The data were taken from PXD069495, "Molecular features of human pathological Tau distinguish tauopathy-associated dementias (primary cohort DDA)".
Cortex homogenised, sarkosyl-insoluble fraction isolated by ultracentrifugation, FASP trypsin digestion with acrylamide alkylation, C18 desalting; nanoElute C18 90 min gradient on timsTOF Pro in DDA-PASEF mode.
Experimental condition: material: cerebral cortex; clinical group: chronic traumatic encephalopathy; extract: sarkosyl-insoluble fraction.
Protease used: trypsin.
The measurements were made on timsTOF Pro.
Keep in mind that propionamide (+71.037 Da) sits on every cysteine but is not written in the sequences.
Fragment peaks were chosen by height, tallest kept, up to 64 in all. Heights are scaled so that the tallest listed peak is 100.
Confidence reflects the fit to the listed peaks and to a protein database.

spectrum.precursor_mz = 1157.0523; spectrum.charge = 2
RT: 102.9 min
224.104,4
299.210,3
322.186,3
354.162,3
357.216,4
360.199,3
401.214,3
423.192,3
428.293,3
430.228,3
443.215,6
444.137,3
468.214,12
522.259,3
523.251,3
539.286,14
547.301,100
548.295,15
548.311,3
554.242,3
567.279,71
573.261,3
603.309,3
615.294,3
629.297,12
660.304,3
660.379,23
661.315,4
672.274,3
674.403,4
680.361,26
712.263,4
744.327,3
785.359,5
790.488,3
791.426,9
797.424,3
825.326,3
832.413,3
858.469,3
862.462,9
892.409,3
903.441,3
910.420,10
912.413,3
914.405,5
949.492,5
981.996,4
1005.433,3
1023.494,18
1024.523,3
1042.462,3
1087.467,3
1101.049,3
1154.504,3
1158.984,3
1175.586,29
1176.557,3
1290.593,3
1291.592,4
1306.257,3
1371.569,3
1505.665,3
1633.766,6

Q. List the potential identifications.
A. [Gln->pyro-Glu]-QLENVLDDLDPESAMLPAGFR
Certainty: 99%

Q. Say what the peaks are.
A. y5+ 547.301 | b5+ 567.279 | y11+ 1175.586 | b6+ 680.361 | y6+ 660.379 | b9+ 1023.494 | a5+ 539.286 | b4+ 468.214 | internal-PESAML 629.297 | b8+ 910.420 | y7+ 791.426 | y8+ 862.462 | internal-VLDD 443.215 | y15+ 1633.766 | y9+ 949.492 | y12+ iso1 1291.592 | b8-H2O+ 892.409 | b14-NH3+ 1505.665 | y2+ 322.186 | b3+ 354.162 | y12+ 1290.593

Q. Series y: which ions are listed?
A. y2, y5, y6, y7, y8, y9, y11, y12 and y15.

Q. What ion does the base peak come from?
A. The signal at m/z 547.301 is annotated y5+: the last 5 residues (PAGFR), charge 1+.

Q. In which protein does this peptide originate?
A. Tropomodulin-2 (TMOD2, Q9NZR1), residues 31 to 51.

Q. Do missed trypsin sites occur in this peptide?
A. None present.